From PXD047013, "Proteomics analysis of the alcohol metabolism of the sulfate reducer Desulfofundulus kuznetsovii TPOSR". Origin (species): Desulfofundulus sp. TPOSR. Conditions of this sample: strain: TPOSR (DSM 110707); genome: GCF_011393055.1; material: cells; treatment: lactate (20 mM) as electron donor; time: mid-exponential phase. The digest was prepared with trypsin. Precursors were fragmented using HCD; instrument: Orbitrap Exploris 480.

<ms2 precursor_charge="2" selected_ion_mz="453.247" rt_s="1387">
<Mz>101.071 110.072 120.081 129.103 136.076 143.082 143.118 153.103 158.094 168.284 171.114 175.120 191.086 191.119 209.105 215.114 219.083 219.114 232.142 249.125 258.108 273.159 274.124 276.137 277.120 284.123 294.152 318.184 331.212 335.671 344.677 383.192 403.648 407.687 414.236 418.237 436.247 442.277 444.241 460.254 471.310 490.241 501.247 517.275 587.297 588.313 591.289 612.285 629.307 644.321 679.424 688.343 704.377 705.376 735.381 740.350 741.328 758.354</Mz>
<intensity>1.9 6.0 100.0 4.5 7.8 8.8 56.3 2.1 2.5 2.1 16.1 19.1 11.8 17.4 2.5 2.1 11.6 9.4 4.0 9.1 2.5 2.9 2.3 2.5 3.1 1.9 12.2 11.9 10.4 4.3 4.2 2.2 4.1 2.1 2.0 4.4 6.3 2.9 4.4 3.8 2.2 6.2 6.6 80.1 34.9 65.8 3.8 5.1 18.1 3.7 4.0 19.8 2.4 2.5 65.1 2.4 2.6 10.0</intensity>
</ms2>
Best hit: GLFAAGDVR (0.50); GIFAAGDVR (0.50)
Fragment annotation, taking the likeliest candidate:
| m/z | ion |
|---|---|
| 120.08 | imm F |
| 143.08 | internal AA |
| 143.12 | a2 |
| 153.10 | b2-H2O |
| 158.09 | y1-NH3 |
| 171.11 | b2 |
| 175.12 | y1 |
| 191.12 | internal FA-CO |
| 219.11 | internal FA |
| 318.18 | b3 |
| 444.24 | prec-H2O(2+) |
| 460.25 | b5 |
| 517.28 | b6 |
| 588.31 | y6 |
| 735.38 | y7 |